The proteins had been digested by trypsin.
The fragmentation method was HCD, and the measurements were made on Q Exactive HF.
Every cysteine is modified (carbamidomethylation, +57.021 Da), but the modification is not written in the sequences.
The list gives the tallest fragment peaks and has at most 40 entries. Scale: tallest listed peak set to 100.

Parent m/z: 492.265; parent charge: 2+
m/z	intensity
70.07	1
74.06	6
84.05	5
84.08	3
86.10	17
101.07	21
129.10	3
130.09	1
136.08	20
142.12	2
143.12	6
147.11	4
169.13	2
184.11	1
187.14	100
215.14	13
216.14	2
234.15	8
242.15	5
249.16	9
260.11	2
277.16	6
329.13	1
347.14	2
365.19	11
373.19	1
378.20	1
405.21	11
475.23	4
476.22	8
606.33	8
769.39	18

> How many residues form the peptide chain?
8 residues long.

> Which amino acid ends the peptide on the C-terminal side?
Lysine, K.

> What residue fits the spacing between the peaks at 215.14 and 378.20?
It works out to 163.06, which fits tyrosine (Y) (residue mass 163.06).

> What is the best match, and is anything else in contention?
- TLYLQMSK (prob. 99%)

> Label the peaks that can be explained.
a1 74.06
immonium Q-NH3 84.05
immonium K-NH3 84.08
immonium L/I 86.10
immonium Q 101.07
y1-H2O 129.10
y1-NH3 130.09
immonium Y 136.08
y1 147.11
a2 187.14
b2 215.14
y2-H2O 216.14
y2 234.15
int LQ 242.15
int LY-CO 249.16
int QM 260.11
int LY 277.16
int QMS-H2O 329.13
int QMS 347.14
y3 365.19
int LQM 373.19
b3 378.20
int YLQ 405.21
y4-H2O 475.23
y4-NH3 476.22
y5 606.33
y6 769.39

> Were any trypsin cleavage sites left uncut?
None were missed.

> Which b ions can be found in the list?
b2 and b3.